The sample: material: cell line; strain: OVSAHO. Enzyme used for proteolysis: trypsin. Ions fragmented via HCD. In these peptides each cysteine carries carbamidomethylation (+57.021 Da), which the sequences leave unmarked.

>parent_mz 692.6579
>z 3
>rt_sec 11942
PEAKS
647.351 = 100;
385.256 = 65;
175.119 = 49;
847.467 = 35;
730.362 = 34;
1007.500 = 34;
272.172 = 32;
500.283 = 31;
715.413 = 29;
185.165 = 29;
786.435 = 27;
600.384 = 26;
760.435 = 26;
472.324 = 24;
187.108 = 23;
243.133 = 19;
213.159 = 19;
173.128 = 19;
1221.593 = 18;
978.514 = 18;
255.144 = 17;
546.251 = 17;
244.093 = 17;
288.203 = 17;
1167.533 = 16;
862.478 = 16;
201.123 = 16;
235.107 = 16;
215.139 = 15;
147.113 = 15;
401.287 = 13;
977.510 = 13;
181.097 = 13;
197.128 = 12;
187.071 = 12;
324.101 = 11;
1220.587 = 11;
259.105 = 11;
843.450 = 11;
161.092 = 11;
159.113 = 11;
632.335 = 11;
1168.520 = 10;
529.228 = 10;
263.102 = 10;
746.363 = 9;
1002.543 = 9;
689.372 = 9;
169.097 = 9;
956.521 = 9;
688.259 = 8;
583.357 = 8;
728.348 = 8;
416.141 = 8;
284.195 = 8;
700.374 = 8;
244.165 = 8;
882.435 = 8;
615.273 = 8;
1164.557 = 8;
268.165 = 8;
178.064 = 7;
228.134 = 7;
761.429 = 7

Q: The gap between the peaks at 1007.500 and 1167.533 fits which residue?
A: They sit 160.033 apart, and that matches cysteine (C) with carbamidomethylation (residue mass 160.031).

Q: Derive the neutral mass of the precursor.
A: Result 2074.952 Da; calc: (m/z − 1.00728) × 3.

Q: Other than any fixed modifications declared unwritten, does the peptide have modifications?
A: No, none.

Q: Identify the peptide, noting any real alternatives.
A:
1) SSSGNISLYCCSIFDLPR, probability 0.99

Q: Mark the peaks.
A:
int. IS-CO 173.128
y1 175.119
int. IS 201.123
int. NI 228.134
int. FD-CO 235.107
b3-H2O 244.093
y2-NH3 255.144
int. SGN 259.105
int. FD 263.102
y2 272.172
int. YC 324.101
y3 385.256
b5-NH3 416.141
y4 500.283
b6-NH3 529.228
b6 546.251
b7-H2O 615.273
y5 647.351
b8 746.363
y6 760.435
y7 847.467
y8 1007.500
y9 1167.533